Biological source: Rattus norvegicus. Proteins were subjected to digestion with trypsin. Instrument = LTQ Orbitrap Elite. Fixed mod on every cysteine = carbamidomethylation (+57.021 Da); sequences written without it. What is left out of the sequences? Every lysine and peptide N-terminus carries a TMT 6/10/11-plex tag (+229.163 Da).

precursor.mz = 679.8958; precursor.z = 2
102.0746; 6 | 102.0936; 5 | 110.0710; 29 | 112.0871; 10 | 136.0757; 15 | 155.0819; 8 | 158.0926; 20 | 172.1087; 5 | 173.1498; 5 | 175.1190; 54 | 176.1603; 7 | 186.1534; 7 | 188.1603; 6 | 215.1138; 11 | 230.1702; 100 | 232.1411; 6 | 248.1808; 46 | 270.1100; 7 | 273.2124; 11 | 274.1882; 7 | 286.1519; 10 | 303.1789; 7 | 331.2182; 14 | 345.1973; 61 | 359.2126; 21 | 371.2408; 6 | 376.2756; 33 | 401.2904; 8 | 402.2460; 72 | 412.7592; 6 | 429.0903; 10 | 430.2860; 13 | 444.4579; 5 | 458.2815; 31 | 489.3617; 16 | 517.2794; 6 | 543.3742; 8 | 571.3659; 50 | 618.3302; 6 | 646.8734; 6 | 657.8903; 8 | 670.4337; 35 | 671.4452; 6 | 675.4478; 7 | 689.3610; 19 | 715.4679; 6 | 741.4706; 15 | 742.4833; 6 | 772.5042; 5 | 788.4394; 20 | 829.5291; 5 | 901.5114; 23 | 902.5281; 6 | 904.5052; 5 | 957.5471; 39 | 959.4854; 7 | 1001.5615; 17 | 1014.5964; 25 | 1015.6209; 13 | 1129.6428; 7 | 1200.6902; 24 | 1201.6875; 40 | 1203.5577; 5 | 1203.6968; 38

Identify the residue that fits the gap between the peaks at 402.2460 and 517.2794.
The spacing comes out at 115.0334. That corresponds to aspartate (D), residue mass 115.0269.

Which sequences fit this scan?
#1 DILVATDVAGR (confidence 99%)

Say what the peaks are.
m/z 175.1190: y1
m/z 232.1411: y2
m/z 303.1789: y3
m/z 402.2460: y4
m/z 517.2794: y5
m/z 689.3610: y7
m/z 901.5114: y9
m/z 1014.5964: y10
m/z 345.1973: b1
m/z 458.2815: b2
m/z 571.3659: b3
m/z 670.4337: b4
m/z 741.4706: b5
m/z 957.5471: b7
m/z 158.0926: y1-NH3
m/z 215.1138: y2-NH3
m/z 286.1519: y3-NH3
m/z 430.2860: a2
m/z 543.3742: a3
m/z 112.0871: immonium R-NH3
m/z 230.1702: cleaved tag

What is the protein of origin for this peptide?
Probable ATP-dependent RNA helicase DDX23 (Ddx23, A6KC96), residues 715 to 725.

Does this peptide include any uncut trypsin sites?
None present.

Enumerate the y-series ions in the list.
y1, y2, y3, y4, y5, y7, y9 and y10.

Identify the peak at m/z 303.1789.
m/z 303.1789 is identified as y3, representing the last 3 residues (AGR), charge 1+.